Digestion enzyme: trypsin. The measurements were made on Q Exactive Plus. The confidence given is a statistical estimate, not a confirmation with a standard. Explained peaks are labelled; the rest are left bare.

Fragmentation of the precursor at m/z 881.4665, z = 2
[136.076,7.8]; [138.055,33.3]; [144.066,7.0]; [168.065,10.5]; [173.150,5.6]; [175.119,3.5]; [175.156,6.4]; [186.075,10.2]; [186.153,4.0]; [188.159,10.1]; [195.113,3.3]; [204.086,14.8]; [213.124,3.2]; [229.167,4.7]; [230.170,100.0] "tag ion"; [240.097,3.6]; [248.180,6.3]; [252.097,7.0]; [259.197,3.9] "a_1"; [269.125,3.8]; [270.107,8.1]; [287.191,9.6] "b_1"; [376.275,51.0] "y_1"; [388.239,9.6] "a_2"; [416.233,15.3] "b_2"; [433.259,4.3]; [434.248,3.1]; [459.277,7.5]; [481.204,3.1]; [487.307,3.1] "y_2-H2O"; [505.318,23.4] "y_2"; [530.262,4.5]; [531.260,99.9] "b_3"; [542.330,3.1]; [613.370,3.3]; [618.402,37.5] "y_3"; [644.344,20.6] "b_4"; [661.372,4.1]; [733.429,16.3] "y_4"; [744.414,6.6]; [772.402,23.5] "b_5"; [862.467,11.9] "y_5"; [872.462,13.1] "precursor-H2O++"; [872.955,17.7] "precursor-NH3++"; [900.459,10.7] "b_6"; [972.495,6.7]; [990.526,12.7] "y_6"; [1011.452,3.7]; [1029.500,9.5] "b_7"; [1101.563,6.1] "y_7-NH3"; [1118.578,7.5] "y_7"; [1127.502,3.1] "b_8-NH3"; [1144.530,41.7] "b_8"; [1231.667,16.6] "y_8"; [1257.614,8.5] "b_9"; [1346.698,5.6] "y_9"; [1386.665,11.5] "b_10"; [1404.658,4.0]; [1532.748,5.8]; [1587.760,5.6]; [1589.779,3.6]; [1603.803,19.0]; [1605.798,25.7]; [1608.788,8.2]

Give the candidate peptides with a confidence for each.
[TMT6plex]-GEDIQQEDIEK[TMT6plex]
Confidence: 0.99
Alternative assignments: none

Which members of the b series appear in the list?
b1, b2, b3, b4, b5, b6, b7, b8, b9 and b10.